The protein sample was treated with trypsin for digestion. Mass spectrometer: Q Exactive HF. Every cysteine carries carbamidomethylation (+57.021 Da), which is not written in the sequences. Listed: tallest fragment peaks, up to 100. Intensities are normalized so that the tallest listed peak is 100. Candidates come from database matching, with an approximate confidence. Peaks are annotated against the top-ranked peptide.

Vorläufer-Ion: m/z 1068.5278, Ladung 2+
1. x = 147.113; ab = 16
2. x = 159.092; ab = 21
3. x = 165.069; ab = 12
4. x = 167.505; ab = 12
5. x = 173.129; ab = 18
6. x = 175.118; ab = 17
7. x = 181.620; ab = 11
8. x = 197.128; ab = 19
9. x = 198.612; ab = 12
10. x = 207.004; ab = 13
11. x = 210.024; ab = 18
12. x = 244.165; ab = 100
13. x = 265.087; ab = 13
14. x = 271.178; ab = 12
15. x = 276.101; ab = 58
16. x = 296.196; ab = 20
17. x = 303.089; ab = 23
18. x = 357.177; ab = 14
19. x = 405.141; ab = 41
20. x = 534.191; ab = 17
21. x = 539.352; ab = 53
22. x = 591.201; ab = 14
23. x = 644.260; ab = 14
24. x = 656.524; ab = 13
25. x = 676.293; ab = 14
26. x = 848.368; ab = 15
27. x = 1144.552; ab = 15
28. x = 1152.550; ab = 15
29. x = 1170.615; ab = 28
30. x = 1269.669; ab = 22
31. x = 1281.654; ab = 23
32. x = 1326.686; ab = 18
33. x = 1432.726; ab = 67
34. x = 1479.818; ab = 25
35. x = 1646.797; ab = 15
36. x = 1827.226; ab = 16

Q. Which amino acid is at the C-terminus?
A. Lysine (K)

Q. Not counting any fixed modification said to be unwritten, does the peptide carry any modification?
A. Yes. To report: oxidation on M1.

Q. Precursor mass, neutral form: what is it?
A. 2135.041 Da, calculated as (m/z − 1.00728) × 2.

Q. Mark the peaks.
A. y2 244.165; y12 1432.726; b2 276.101; y5 539.352; b3 405.141; y10 1170.615; y11 1269.669; int PVV 296.196; int PV 197.128; b4 534.191; y1 147.113; b5 591.201

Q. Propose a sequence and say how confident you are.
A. M(ox)QEEGIYVTGFYYPVVPK (90%)

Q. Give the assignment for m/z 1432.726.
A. The peak at m/z 1432.726 belongs to y12, i.e. the last 12 residues (YVTGFYYPVVPK), charge 1+.